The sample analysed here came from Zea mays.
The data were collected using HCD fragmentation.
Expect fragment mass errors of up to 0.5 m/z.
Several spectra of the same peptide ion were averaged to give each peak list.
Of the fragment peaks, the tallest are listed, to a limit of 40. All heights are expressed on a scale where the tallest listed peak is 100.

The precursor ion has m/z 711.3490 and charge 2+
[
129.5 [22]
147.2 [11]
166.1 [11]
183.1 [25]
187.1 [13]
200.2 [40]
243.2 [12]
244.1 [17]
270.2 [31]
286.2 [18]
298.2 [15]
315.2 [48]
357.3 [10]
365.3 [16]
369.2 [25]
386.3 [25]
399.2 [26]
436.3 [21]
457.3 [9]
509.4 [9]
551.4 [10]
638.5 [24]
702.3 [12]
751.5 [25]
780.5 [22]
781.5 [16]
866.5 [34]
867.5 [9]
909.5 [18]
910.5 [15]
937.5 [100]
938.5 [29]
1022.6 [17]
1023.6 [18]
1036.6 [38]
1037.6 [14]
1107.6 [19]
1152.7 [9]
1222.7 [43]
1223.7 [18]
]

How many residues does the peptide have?
14 residues.

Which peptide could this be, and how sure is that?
{"AQDAVADISDAFAK": "99%"}

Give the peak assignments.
[(147.2, "y1"), (183.1, "b2-NH3"), (200.2, "b2"), (298.2, "b3-NH3"), (315.2, "b3"), (365.3, "y3"), (369.2, "b4-NH3"), (386.3, "b4"), (436.3, "y4"), (457.3, "a5"), (551.4, "y5"), (638.5, "y6"), (702.3, "prec-H2O++"), (751.5, "y7"), (866.5, "y8"), (867.5, "y8 iso1"), (937.5, "y9"), (938.5, "y9 iso1"), (1036.6, "y10"), (1037.6, "y10 iso1"), (1107.6, "y11"), (1222.7, "y12"), (1223.7, "y12 iso1")]

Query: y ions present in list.
y1, y3, y4, y5, y6, y7, y8, y9, y10, y11 and y12.

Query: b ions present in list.
b2, b3 and b4.

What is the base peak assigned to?
It is y9 at m/z 937.5: the last 9 residues (ADISDAFAK), charge 1+.